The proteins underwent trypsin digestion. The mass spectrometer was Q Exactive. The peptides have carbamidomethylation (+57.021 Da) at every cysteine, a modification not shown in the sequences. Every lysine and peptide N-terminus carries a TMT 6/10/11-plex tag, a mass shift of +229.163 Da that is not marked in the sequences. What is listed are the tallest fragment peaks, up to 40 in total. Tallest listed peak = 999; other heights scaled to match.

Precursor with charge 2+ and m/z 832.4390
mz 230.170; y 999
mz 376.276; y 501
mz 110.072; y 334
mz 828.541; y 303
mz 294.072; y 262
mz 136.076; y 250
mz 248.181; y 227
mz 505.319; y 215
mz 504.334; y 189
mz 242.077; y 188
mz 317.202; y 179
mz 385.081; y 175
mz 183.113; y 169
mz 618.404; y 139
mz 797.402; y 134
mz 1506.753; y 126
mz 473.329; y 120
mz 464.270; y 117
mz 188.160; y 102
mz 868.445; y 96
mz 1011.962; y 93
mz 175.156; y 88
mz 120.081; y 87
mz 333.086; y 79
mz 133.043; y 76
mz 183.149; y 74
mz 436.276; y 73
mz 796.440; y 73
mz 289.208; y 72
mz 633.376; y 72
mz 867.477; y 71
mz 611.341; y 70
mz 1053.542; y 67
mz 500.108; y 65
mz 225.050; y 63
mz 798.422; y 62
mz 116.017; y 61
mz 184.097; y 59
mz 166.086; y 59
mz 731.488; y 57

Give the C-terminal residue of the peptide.
Lysine, written K.

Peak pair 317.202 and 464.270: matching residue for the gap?
The spacing comes out at 147.068. That corresponds to phenylalanine (F), residue mass 147.068.

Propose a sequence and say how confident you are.
SFFGEAYEGAK
How sure: 99%

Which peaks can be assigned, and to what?
120.081 [Imm-F]; 136.076 [Imm-Y]; 230.170 [tag ion]; 289.208 [a1]; 317.202 [b1]; 376.276 [y1]; 436.276 [a2]; 464.270 [b2]; 504.334 [y3]; 611.341 [b3]; 633.376 [y4]; 796.440 [y5]; 797.402 [b5]; 867.477 [y6]; 868.445 [b6]; 1053.542 [y8]